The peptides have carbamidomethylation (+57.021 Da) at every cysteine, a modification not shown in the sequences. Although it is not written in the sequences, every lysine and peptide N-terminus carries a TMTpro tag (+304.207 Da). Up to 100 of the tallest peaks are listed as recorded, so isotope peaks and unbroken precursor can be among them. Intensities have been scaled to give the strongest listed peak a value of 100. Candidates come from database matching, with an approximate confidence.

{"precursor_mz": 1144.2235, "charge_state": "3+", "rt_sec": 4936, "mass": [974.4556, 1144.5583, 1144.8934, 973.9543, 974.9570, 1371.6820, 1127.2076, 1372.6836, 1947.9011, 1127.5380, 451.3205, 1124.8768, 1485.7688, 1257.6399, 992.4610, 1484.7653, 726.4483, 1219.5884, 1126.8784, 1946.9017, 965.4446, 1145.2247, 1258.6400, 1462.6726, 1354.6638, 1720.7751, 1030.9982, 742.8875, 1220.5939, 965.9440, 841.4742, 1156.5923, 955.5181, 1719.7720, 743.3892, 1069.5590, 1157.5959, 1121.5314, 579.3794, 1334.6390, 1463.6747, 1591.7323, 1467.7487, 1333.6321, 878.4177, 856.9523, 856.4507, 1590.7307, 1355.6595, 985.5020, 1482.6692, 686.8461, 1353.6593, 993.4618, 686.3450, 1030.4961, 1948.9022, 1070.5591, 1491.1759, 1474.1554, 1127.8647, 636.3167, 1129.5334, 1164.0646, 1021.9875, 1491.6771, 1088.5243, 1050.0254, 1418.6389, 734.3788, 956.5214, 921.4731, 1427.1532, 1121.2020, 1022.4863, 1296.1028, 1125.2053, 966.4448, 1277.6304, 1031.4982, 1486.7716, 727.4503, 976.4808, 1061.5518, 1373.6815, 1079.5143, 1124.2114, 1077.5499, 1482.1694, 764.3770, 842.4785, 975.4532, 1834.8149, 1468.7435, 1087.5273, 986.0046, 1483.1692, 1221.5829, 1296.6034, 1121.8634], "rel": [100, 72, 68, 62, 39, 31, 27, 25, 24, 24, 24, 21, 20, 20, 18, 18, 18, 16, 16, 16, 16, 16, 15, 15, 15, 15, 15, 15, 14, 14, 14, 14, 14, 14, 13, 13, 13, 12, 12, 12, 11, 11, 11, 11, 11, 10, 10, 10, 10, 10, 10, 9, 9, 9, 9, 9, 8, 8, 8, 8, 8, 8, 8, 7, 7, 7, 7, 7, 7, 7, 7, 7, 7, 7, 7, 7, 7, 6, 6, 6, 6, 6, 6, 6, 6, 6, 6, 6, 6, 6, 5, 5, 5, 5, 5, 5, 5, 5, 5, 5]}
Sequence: SEDQNNINNEQENILNTSNNDFQK
Confidence in the match: 99%
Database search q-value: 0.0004
Organism: Plasmodium falciparum
Stretches of unproven order: S1-D3, I7-N8, N13-I14
Peak annotations:
m/z 451.32: y(1)
m/z 579.38: y(2)
m/z 636.32: b(3)
m/z 686.35: y(9) 2+
m/z 686.85: y(9) 2+ isotope
m/z 726.45: y(3)
m/z 727.45: y(3) isotope
m/z 734.38: y(10)-NH3 2+
m/z 742.89: y(10) 2+
m/z 743.39: y(10) 2+ isotope
m/z 764.38: b(4)
m/z 841.47: y(4)
m/z 842.48: y(4) isotope
m/z 856.45: y(12) 2+
m/z 856.95: y(12) 2+ isotope
m/z 878.42: b(5)
m/z 955.52: y(5)
m/z 956.52: y(5) isotope
m/z 974.46: b(6)-H2O
m/z 975.45: b(6)-H2O isotope
m/z 976.48: y(14)-NH3 2+
m/z 992.46: b(6)
m/z 993.46: b(6) isotope
m/z 1069.56: y(6)
m/z 1070.56: y(6) isotope
m/z 1087.53: b(7)-H2O
m/z 1088.52: b(7)-NH3
m/z 1156.59: y(7)
m/z 1157.60: y(7) isotope
m/z 1219.59: b(8)
m/z 1220.59: b(8) isotope
m/z 1257.64: y(8)
m/z 1258.64: y(8) isotope
m/z 1333.63: b(9)
m/z 1334.64: b(9) isotope
m/z 1354.66: y(9)-NH3
m/z 1355.66: y(9)-NH3 isotope
m/z 1371.68: y(9)
m/z 1372.68: y(9) isotope
m/z 1373.68: y(9) 2nd isotope
m/z 1462.67: b(10)
m/z 1463.67: b(10) isotope
m/z 1467.75: y(10)-NH3
m/z 1468.74: y(10)-NH3 isotope
m/z 1484.77: y(10)
m/z 1485.77: y(10) isotope
m/z 1486.77: y(10) 2nd isotope
m/z 1590.73: b(11)
m/z 1591.73: b(11) isotope
m/z 1719.77: b(12)
m/z 1720.78: b(12) isotope
m/z 1946.90: b(14)
m/z 1947.90: b(14) isotope
m/z 1948.90: b(14) 2nd isotope

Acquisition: The biological material was derived from Plasmodium falciparum 3D7. Sample conditions: strain: 3D7; material: schizonts; treatment: compound 2 for 2 h then washout for 15 min; extract: phosphopeptides (SMOAC TiO2 and Fe-NTA), high pH reversed-phase fraction; tmt mix: PKG-GFP control, pkg T695A and pkg T695E lines (rapamycin treated), 3 biological x 2 technical replicates; fraction: 4. Proteolysis: trypsin. Measured on Orbitrap Eclipse (CID).